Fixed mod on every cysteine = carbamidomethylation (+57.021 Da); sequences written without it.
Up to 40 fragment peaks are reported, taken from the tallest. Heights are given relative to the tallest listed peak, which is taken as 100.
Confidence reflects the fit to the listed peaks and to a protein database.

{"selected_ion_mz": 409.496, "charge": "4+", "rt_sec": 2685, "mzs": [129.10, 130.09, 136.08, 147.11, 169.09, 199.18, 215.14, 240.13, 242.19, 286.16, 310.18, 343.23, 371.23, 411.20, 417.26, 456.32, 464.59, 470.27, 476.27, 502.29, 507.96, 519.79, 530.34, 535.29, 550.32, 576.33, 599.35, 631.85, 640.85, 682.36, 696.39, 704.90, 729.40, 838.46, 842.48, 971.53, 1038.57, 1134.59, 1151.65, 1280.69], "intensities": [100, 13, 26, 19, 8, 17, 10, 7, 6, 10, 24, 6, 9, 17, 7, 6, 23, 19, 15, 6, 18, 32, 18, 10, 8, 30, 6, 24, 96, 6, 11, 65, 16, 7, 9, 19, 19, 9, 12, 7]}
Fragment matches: 147.11 [y1 +K], 310.18 [y2 +Y], 535.29 [y4 +PQ], 682.36 [y5 +F], 838.46 [y6 +R], 476.27 [y7++ +I], 1038.57 [y8 +S], 519.79 [y8++], 1151.65 [y9 +L], 576.33 [y9++], 1280.69 [y10 +E], 640.85 [y10++], 704.90 [y11++ +K], 470.27 [y11+++], 507.96 [y12+++ +I], 129.10 [y1-H2O], 130.09 [y1-NH3], 631.85 [y10-H2O++], 696.39 [y11-NH3++], 199.18 [a2], 242.19 [internal IK], 371.23 [internal IKE], 136.08 [imm(Y)]
Hits:
1) IIKELSIRFPQYK (0.99)
Formula: C78H127N19O19 | Explained intensity: 76% | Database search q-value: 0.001 | Taxon: Saccharomyces cerevisiae | Neutral mass: 1633.955 Da

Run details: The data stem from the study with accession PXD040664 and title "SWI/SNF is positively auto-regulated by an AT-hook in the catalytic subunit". Sample organism: Saccharomyces cerevisiae. Recorded for this sample: material: purified SWI/SNF complex bound to nucleosomes; treatment: BS3 crosslinking; dose: 115 uM BS3; time: 2 h crosslinking. The peptides result from digestion with trypsin. Acquisition: HCD on LTQ Orbitrap Elite.